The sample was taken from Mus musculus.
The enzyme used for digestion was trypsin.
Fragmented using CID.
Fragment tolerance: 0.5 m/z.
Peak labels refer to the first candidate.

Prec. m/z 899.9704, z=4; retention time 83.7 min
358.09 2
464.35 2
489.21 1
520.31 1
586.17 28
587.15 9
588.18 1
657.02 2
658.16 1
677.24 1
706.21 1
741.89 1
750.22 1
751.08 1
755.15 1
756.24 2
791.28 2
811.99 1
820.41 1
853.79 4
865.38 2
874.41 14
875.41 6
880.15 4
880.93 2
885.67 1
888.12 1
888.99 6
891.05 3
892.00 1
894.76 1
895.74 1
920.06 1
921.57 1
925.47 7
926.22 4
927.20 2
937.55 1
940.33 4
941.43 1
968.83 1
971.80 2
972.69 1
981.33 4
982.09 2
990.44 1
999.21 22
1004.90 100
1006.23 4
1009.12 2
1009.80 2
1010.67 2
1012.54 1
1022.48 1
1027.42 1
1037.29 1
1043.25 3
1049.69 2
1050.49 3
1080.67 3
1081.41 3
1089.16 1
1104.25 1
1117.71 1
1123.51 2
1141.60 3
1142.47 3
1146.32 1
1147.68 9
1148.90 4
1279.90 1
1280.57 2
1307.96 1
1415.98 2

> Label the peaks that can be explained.
874.41: y16++
1004.90: y28+++
1043.25: y29+++ +D
586.17: b3 +(tmt)-QLD
925.47: b15++
999.21: b16++ +F
1049.69: b17++ +T
587.15: b3 13C

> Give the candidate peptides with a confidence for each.
(tmt)-QLDPSRLPGINC(cam)GPDFTPSFANLGRPALSNR (0.99)

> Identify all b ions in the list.
b3, b15, b16 and b17.

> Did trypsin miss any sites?
Yes; the enzyme missed 1, after R6.

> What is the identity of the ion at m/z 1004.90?
m/z 1004.90 corresponds to y28+++, i.e. the last 28 residues (PSRLPGINCGPDFTPSFANLGRPALSNR), charge 3+.